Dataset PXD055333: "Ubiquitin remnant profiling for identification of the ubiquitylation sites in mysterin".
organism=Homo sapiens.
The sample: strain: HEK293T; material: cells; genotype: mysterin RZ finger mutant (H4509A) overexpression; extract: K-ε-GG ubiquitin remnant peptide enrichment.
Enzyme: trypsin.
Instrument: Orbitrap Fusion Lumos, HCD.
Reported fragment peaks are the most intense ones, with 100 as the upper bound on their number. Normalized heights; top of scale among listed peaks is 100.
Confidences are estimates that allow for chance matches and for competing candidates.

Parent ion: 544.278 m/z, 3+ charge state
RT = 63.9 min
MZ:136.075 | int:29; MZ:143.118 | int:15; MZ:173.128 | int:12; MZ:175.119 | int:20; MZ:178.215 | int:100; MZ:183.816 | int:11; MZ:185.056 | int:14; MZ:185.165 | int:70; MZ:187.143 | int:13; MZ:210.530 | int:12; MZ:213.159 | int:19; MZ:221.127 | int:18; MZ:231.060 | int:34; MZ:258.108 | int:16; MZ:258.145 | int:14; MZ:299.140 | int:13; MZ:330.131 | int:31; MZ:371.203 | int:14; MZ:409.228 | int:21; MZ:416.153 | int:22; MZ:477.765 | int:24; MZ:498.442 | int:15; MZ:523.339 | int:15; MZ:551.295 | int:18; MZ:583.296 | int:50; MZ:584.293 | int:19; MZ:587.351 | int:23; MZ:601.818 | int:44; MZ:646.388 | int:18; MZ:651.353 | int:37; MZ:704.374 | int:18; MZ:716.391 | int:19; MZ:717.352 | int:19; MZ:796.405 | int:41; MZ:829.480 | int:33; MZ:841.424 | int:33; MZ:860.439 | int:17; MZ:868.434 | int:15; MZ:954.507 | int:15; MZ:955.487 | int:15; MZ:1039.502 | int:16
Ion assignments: 601.818 is y_9(2+), 651.353 is y_10(2+), 231.060 is b_2, 841.424 is y_6, 330.131 is b_3, 477.765 is y_7(2+), 175.119 is y_1, 551.295 is y_8(2+), 954.507 is y_7
Best match: DDVVTFIDAK[GG]THR
Confidence in the match: 0.99
Mods: a diglycine remnant of ubiquitin on K10; Molecular formula: C70H111N21O24; Monoisotopic mass: 1629.8111 Da; Explained intensity: 26%; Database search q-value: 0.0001; Organism: Homo sapiens; Residues the ladder does not order: D8-H12